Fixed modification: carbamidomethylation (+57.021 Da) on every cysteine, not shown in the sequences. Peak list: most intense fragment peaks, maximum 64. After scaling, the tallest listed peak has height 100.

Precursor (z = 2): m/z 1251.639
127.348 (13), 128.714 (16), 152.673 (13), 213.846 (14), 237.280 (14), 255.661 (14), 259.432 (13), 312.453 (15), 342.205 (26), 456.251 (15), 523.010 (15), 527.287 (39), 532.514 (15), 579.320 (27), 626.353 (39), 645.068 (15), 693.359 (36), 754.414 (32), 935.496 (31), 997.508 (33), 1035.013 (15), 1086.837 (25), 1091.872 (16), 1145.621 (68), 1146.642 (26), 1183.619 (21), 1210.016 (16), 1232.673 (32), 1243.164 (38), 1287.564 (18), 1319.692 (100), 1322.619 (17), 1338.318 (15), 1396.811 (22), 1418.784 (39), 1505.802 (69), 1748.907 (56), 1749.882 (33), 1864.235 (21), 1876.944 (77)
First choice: LK(succ)NAVQNESVSSPIELNFDAVK
How sure: near certain, 99%
Chemical formula: C109H176N28O39; Theoretical neutral mass: 2501.2649 Da; Bond coverage: 13 of 21; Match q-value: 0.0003; From protein: Cytochrome b-c1 complex subunit 2, mitochondrial (QCR2, P07257); Protein positions: 323-344; Taxon: Saccharomyces cerevisiae; Order taken from the database: L1-K2, N7-E8, P13-I14, E15-L16, F18-K22
Peak annotations: 579.320 [y5]; 693.359 [y6]; 935.496 [y8]; 1145.621 [y10]; 1232.673 [y11]; 1319.692 [y12]; 1418.784 [y13]; 1505.802 [y14]; 1748.907 [y16]; 1876.944 [y17]; 342.205 [b2]; 456.251 [b3]; 527.287 [b4]; 626.353 [b5]; 754.414 [b6]; 997.508 [b8]; 1183.619 [b10]

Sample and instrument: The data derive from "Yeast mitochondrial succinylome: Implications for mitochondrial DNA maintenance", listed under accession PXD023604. This one is from Saccharomyces cerevisiae. The study maps lysine succinylation of proteins in purified mitochondria of Saccharomyces cerevisiae. Mitoplasts from wild type and an LSC1 deletion strain (succinyl-CoA ligase subunit) were analysed in biological triplicates, with anti-succinyllysine enrichment and a protein background aliquot. Sample details: material: mitochondria (mitoplasts); genotype: wild type; extract: anti-succinyllysine enrichment. Protein cleavage by trypsin. Mass spectrometer: LTQ Orbitrap Elite. Fragmentation method: HCD.